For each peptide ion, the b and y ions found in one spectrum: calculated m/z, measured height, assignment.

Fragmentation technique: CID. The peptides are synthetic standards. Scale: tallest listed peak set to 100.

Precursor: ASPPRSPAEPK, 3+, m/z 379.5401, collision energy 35
147.113[1%] y1
159.076[8%] b2
244.166[2%] y2
255.145[1%] b5(2+)
256.129[1%] b3
271.153[1%] y5(2+)
298.661[1%] b6(2+)
347.188[1%] b7(2+)
353.182[1%] b4
373.208[1%] y3
392.719[1%] y7(2+)
441.246[3%] y8(2+)
444.245[1%] y4
447.227[1%] b9(2+)
489.772[100%] y9(2+)
533.288[1%] y10(2+)
541.298[1%] y5
596.315[1%] b6
628.330[1%] y6
693.368[1%] b7

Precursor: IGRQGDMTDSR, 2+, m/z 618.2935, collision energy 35
175.119[1%] y1
262.151[28%] y2
305.137[1%] y5(2+)
314.164[1%] b6(2+)
327.214[2%] b3
362.650[1%] y6(2+)
391.161[1%] y7(2+)
430.208[1%] b8(2+)
455.190[1%] y8(2+)
455.272[1%] b4
478.226[3%] y4
512.294[2%] b5
531.238[3%] b10(2+)
533.241[3%] y9(2+)
561.751[4%] y10(2+)
609.266[100%] y5
627.321[12%] b6
724.293[1%] y6
758.361[1%] b7
781.315[2%] y7
859.409[1%] b8
909.373[2%] y8
974.436[52%] b9
1061.468[2%] b10
1065.474[1%] y9

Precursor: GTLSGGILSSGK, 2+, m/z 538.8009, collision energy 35
159.076[2%] b2
204.134[4%] y2
272.160[4%] b3
291.166[22%] y3
331.198[5%] y7(2+)
359.193[36%] b4
378.198[61%] y4
403.224[2%] y9(2+)
416.214[14%] b5
459.766[100%] y10(2+)
473.235[6%] b6
491.282[39%] y5
510.290[10%] y11(2+)
586.320[15%] b7
604.366[10%] y6
661.388[40%] y7
699.404[25%] b8
718.409[94%] y8
786.436[16%] b9
805.441[92%] y9
873.468[5%] b10
918.525[21%] y10
930.489[3%] b11

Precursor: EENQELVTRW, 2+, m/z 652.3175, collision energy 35
205.097[11%] y1
259.092[3%] b2
361.198[29%] y2
373.135[1%] b3
402.224[1%] y6(2+)
462.246[100%] y3
466.253[5%] y7(2+)
501.194[8%] b4
523.275[5%] y8(2+)
550.273[79%] b9(2+)
561.314[70%] y4
587.796[1%] y9(2+)
630.237[8%] b5
674.398[36%] y5
743.321[9%] b6
803.441[22%] y6
842.389[17%] b7
931.500[5%] y7
943.437[6%] b8
1045.542[8%] y8
1099.538[26%] b9
1174.585[1%] y9

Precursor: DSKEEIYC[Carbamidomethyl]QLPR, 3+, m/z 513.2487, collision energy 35
166.084[1%] b3(2+)
175.119[16%] y1
193.132[1%] y3(2+)
203.066[2%] b2
230.606[1%] b4(2+)
257.161[5%] y4(2+)
272.172[67%] y2
295.127[1%] b5(2+)
331.161[4%] b3
337.176[68%] y5(2+)
351.669[7%] b6(2+)
385.256[52%] y3
418.708[92%] y6(2+)
433.201[30%] b7(2+)
460.204[17%] b4
475.250[20%] y7(2+)
513.216[1%] b8(2+)
513.314[1%] y4
539.771[3%] y8(2+)
577.245[47%] b9(2+)
589.246[24%] b5
604.292[5%] y9(2+)
633.787[76%] b10(2+)
668.340[40%] y10(2+)
673.345[82%] y5
682.314[8%] b11(2+)
702.330[100%] b6
711.856[1%] y11(2+)
836.408[20%] y6
865.394[29%] b7
949.492[1%] y7
1025.424[4%] b8
1153.483[3%] b9
1266.567[1%] b10

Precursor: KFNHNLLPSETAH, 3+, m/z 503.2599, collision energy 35
156.077[1%] y1
227.114[1%] y2
229.106[1%] y4(2+)
264.140[1%] b4(2+)
272.622[1%] y5(2+)
276.171[1%] b2
321.148[18%] y6(2+)
321.161[18%] b5(2+)
328.162[1%] y3
377.690[13%] y7(2+)
377.703[13%] b6(2+)
390.214[1%] b3
434.232[100%] y8(2+)
434.245[100%] b7(2+)
457.204[1%] y4
482.772[2%] b8(2+)
491.254[1%] y9(2+)
526.288[1%] b9(2+)
527.273[1%] b4
544.236[3%] y5
559.783[1%] y10(2+)
590.809[1%] b10(2+)
616.805[1%] y11(2+)
641.289[55%] y6
641.315[55%] b5
641.333[55%] b11(2+)
676.852[1%] b12(2+)
690.339[4%] y12(2+)
754.373[6%] y7
754.399[6%] b6
867.457[8%] y8
867.484[8%] b7
964.536[1%] b8
981.500[1%] y9
1051.568[1%] b9